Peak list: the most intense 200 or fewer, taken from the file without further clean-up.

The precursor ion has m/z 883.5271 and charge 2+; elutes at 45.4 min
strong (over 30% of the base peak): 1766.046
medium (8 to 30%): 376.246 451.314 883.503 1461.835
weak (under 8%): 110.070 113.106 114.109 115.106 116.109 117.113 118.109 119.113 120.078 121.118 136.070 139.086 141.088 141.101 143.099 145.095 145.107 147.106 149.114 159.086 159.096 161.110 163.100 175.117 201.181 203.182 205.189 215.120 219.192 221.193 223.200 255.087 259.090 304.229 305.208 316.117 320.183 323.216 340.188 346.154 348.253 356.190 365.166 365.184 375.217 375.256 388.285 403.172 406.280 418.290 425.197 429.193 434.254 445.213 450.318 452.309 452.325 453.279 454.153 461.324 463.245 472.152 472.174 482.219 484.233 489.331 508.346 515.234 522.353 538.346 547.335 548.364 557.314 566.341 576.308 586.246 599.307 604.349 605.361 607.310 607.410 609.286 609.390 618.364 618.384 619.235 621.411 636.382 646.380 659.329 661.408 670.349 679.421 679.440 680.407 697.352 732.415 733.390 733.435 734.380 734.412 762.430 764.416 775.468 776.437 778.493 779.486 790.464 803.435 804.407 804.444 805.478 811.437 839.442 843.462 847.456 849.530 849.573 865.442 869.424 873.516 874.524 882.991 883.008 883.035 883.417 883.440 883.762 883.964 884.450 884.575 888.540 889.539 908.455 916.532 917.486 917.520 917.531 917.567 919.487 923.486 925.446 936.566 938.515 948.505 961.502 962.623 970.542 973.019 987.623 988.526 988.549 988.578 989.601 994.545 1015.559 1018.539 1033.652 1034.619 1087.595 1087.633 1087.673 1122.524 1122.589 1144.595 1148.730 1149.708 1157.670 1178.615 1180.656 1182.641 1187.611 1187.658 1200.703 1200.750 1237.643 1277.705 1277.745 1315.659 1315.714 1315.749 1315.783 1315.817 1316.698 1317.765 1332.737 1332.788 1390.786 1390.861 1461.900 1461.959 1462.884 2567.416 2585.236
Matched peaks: {"1766.046": "precursor", "451.314": "y1", "376.246": "b1", "917.531": "b6", "733.390": "b4", "804.444": "b5", "115.106": "reporter", "116.109": "reporter", "489.331": "b2", "118.109": "reporter", "121.118": "reporter", "113.106": "reporter", "117.113": "reporter", "114.109": "reporter", "988.549": "b7", "1087.633": "b8", "679.421": "y3", "1315.749": "b10", "849.530": "y5", "119.113": "reporter", "566.341": "y2", "874.524": "precursor-H2O++", "962.623": "y6", "1033.652": "y7", "348.253": "a1", "618.384": "b3", "1390.786": "y10", "1200.703": "b9", "1277.745": "y9", "778.493": "y4", "429.193": "int. LEDA", "776.437": "a5", "661.408": "y3-H2O", "970.542": "b7-H2O"}
Top candidate: (itraq8)-ALEDAIAVLDK(itraq8)
Reliability: very high, 99%
Chemical formula: C65[13C]14H136N18[15N]2O24
Calculated monoisotopic mass: 1765.0447 Da
Error: -2.8 ppm
Intensity explained: 50%
Bond coverage: 10 of 10
Residues whose order the peaks leave open: none

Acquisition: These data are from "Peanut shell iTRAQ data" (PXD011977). The sample under study is from Arachis hypogaea. Digestion: trypsin. MS instrument: TripleTOF 5600.